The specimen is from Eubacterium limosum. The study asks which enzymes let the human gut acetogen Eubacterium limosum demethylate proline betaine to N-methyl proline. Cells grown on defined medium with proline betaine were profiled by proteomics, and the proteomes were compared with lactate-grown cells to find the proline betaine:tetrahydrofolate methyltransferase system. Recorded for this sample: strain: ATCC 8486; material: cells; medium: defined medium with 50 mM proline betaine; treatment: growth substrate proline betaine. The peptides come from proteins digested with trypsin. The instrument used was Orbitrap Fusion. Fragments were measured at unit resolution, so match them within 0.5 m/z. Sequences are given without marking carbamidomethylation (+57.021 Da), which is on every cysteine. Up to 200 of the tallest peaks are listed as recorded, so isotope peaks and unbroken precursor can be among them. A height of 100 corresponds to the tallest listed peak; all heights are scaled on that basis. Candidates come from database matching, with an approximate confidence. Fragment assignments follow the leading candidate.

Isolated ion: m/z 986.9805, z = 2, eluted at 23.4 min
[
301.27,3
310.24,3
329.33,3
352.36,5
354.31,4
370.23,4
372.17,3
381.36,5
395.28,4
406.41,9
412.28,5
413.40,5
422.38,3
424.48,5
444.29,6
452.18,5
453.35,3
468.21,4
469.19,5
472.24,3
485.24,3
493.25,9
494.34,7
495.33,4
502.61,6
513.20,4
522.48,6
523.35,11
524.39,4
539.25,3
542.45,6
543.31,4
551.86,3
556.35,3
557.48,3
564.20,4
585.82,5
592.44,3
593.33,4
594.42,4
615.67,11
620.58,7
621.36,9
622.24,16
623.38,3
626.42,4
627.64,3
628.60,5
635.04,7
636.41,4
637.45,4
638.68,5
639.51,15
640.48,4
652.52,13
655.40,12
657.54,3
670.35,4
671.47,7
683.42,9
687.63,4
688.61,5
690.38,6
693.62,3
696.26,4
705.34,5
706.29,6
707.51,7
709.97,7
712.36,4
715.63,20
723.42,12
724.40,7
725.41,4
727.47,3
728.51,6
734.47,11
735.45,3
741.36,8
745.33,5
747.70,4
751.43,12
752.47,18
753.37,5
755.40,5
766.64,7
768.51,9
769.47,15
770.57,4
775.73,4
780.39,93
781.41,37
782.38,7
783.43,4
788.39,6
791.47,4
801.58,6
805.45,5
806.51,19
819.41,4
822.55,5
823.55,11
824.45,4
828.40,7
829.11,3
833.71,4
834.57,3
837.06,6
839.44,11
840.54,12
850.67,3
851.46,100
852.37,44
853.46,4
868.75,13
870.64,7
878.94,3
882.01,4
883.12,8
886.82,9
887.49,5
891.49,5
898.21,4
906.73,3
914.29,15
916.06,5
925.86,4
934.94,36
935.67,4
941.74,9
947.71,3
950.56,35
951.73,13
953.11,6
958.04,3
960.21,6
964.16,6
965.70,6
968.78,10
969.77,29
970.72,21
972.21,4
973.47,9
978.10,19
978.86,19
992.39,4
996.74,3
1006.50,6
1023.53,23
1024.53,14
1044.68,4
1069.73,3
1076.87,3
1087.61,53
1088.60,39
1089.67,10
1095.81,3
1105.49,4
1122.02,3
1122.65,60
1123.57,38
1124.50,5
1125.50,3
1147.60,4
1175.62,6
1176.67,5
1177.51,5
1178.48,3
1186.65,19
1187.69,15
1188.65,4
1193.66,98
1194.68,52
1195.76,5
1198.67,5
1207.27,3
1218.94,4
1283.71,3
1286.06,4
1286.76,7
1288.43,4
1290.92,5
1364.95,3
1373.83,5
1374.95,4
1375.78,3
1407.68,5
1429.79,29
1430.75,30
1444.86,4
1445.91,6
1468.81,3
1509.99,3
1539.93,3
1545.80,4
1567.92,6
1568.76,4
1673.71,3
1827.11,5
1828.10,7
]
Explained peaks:
- 301.27: b3
- 406.41: y3
- 412.28: b4-NH3
- 626.42: y5
- 670.35: b7-H2O
- 683.42: y6
- 715.63: y14 2+
- 769.47: b8-H2O
- 770.57: b8-H2O M+1
- 780.39: y7
- 781.41: y7 M+1
- 851.46: y8
- 852.37: y8 M+1
- 886.82: y17 2+
- 950.56: y9
- 951.73: y9 M+1
- 978.10: precursor-H2O 2+
- 1006.50: b10-NH3
- 1023.53: b10
- 1024.53: b10 M+1
- 1087.61: y10
- 1088.60: y10 M+1
- 1122.65: b11
- 1123.57: b11 M+1
- 1175.62: b12-H2O
- 1186.65: y11
- 1187.69: y11 M+1
- 1193.66: b12
- 1194.68: b12 M+1
- 1429.79: y14
- 1430.75: y14 M+1
Peptide call: SNVQDGSVVHVAPGGYCVK
Est. probability: 99%
Could also be: none
Elemental formula: C84H133N25O28S
Calculated mass: 1971.9473 Da
Explained intensity: 47%
Cleavages seen: 11 of 18
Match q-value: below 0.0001
Observed mass: 1971.946 Da
Stretches of unproven order: S1-N2, Q4-D5, G6-V8, G15-Y16, C17-K19